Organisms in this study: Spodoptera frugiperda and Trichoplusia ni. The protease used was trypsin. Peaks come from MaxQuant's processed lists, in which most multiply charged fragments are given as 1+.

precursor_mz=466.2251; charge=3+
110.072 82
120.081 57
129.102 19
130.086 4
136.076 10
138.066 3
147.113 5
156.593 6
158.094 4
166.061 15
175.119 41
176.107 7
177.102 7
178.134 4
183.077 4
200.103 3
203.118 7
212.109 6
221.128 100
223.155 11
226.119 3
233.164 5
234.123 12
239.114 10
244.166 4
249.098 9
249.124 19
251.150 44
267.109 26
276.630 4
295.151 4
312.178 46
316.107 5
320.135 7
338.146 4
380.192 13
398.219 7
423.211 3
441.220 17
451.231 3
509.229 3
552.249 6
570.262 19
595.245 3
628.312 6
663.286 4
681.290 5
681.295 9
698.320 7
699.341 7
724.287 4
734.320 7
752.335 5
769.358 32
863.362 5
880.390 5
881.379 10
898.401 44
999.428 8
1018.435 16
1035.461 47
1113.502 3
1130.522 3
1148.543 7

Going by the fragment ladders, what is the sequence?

Precursor (3+) at m/z 466.2251: neutral mass 1395.653 Da.

y fragments, read from the C-terminus, starting with one water and one proton (19.018):
y1 175.119: +156.101 = R
y2 312.178: +137.059 = H
y3 441.220: +129.042 = E
y4 570.262: +129.042 = E
y5 698.320: +128.058 = Q
y6 769.358: +71.038 = A
y7 898.401: +129.043 = E
y8 1035.461: +137.060 = H
y9 1148.543: +113.082 = L/I
Going from the last y ion to the whole peptide (MH+): 248.12 = a gap (could be F + T, in either order)

The b ladder begins at 1.007 (a proton) and is read from the N-terminus:
b2 249.124: +248.117 = a gap (could be F + T, in either order)
b? 628.312: +379.188 = a gap of unknown composition
b? 699.341: +71.029 = A

What the steps support is [248.117 Da]LHEAQEEHR; they leave the rest open. Mass does not tell L from I, so L stands for either.

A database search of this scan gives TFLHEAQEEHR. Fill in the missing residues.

The gap of 248.117 is TF, calculated 248.116.
Total: 1395.653 Da calculated, 1395.653 Da from the precursor.

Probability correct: 99%
Identified fragments:
m/z 110.07: Imm-H
m/z 120.08: Imm-F
m/z 156.59: y2++
m/z 158.09: y1-NH3+
m/z 175.12: y1+
m/z 200.10: AQ internal
m/z 212.11: y3-H2O++
m/z 221.13: a2+
m/z 223.16: LH-CO internal
m/z 239.11: HE-CO internal
m/z 249.10: HE-H2O internal
m/z 249.12: b2+
m/z 251.15: LH internal
m/z 267.11: HE internal
m/z 276.63: y4-H2O++
m/z 295.15: y2-NH3+
m/z 312.18: y2+
m/z 320.14: HEA-H2O internal
m/z 338.15: HEA internal
m/z 380.19: LHE internal
m/z 398.22: FLH internal
m/z 423.21: y3-H2O+
m/z 441.22: y3+
m/z 451.23: LHEA internal
m/z 509.23: y8-H2O++
m/z 552.25: y4-H2O+
m/z 570.26: y4+
m/z 628.31: b5+
m/z 681.30: y5-NH3+
m/z 698.32: y5+
m/z 699.34: b6+
m/z 752.34: y6-NH3+
m/z 769.36: y6+
m/z 880.39: y7-H2O+
m/z 881.38: y7-NH3+
m/z 898.40: y7+
m/z 1018.44: y8-NH3+
m/z 1035.46: y8+
m/z 1148.54: y9+